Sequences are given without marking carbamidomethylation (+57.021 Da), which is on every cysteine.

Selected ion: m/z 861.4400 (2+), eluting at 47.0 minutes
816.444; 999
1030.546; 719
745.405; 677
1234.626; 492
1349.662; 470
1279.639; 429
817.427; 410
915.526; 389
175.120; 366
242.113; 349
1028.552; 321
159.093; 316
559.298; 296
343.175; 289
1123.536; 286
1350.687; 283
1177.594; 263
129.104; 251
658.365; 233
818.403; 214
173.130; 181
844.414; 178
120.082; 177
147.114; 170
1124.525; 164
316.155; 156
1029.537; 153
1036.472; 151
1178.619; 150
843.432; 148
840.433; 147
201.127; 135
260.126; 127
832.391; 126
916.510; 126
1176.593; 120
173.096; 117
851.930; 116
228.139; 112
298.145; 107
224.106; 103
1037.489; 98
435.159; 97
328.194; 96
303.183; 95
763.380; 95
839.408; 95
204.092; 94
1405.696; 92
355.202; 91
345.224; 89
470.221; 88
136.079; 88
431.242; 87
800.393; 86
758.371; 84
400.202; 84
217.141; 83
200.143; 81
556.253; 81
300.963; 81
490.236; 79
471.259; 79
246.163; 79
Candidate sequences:
1. ATSLDGFDVASVQQQR (0.99)
Mods: none; Elemental formula: C72H116N22O27; Calculated mass: 1720.8380 Da; Precursor mass error: +15.9 ppm; Intensity explained: 53%; Bonds covered: 14 of 15; From protein: Perilipin-3 (PLIN3, O60664); Residues: 215-230; Neutral mass: 1720.865 Da; Order not shown by the fragments: A1-T2
Assigned peaks: 120.08 [imm. F], 173.10 [b_2], 173.13 [internal SL-CO], 175.12 [y_1], 200.14 [internal VQ-CO], 201.13 [internal SL], 228.14 [internal VQ], 242.11 [b_3-H2O], 260.13 [b_3], 298.15 [internal SLD-H2O], 303.18 [y_2], 316.16 [internal SLD], 355.20 [b_4-H2O], 431.24 [y_3], 435.16 [internal DGFD], 470.22 [b_5-H2O], 559.30 [y_4], 658.37 [y_5], 745.41 [y_6], 816.44 [y_7], 915.53 [y_8], 1030.55 [y_9], 1177.59 [y_10], 1234.63 [y_11], 1349.66 [y_12]

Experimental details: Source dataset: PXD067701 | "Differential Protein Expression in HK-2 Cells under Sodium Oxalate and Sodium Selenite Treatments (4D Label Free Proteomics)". Sampled organism(s): Homo sapiens. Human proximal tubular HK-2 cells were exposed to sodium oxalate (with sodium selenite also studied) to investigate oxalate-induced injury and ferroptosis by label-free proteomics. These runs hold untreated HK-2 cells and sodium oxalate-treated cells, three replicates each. Sample conditions: strain: HK-2; material: cells; treatment: sodium oxalate. Proteolytic enzyme: trypsin. The measurements used Q Exactive as the mass spectrometer and HCD for fragmentation.